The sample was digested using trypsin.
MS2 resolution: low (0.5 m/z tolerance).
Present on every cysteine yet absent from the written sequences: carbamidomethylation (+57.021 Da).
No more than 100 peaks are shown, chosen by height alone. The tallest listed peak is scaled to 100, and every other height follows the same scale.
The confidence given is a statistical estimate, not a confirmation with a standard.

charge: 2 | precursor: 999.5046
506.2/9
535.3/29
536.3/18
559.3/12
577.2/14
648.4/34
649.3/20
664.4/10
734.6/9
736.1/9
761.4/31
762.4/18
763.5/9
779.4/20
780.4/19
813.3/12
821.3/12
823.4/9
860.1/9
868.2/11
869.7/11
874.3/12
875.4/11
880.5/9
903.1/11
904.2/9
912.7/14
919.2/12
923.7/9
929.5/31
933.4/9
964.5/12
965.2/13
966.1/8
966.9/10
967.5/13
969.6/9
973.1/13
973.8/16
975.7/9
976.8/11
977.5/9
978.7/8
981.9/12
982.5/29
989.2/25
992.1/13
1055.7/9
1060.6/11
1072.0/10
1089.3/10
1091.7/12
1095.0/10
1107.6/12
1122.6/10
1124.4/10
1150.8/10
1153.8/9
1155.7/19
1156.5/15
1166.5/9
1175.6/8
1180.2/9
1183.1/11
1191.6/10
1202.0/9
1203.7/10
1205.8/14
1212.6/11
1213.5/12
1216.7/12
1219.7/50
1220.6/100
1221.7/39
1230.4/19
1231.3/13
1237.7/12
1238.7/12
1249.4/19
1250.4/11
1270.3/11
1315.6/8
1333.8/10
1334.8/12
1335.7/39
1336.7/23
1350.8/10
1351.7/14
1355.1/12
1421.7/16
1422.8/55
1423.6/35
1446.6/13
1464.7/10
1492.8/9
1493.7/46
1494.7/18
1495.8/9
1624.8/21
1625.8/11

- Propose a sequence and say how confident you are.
  SSSLMASDPFTLIICLDK, probability 90%

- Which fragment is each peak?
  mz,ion
1219.7,y10
648.4,y5
761.4,y6 or b8-H2O
535.3,y4
779.4,b8
1421.7,y12
577.2,b6
1334.8,y11
559.3,b6-H2O
1237.7,b12
664.4,b7
1122.6,y9
506.2,b5
1492.8,y13

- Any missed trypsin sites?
  No site was missed.

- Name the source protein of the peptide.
  Neutral alpha-glucosidase AB (CGI_10028648, K1RB91), residues 810 to 827; number of other genes with the same peptide: 1.

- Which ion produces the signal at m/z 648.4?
  The peak at m/z 648.4 comes from y5, that is, the last 5 residues (ICLDK), charge 1+.